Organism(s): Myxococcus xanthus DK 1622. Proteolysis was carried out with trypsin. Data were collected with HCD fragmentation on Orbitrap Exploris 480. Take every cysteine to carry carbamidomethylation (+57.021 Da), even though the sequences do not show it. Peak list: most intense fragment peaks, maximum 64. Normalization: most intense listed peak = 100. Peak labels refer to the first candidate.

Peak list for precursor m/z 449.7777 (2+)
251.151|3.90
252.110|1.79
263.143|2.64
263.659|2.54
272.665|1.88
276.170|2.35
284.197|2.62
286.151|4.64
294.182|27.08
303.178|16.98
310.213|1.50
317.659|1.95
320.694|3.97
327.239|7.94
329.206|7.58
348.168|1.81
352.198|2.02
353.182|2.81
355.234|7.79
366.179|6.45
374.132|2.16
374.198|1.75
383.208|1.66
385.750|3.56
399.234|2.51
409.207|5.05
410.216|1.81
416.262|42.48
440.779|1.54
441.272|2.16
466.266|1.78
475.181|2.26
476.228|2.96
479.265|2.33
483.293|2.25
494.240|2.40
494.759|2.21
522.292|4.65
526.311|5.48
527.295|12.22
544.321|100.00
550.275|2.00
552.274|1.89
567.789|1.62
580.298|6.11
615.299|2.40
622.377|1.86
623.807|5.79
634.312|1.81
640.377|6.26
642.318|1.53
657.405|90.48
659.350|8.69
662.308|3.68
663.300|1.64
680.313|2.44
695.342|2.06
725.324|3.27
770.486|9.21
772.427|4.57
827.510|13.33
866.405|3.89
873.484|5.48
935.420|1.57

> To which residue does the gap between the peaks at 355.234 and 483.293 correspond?
Difference 128.059, in line with glutamine (Q) (residue mass 128.059).

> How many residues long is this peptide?
8 residues in total.

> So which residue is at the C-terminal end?
The residue is arginine (R).

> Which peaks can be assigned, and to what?
544.321 (y(4)), 657.405 (y(5)), 416.262 (y(3)), 303.178 (y(2)), 827.510 (y(7)), 527.295 (y(4)-17), 770.486 (y(6)), 327.239 (a(4)), 355.234 (b(4)), 329.206 (y(5)^2+), 640.377 (y(5)-17), 526.311 (y(4)-18), 286.151 (y(2)-17), 320.694 (y(5)-17^2+), 385.750 (y(6)^2+), 284.197 (internal GLL), 399.234 (y(3)-17), 483.293 (b(5)), 272.665 (y(4)^2+), 466.266 (b(5)-17)

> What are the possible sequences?
AGLLQLQR, secure, 99%
Another precursor seems to contribute: VSGNDTLHLDFK [z=3] - 294.182 (y(2)), 409.207 (y(3)), 522.292 (y(4)), 659.350 (y(5)), 873.484 (y(7))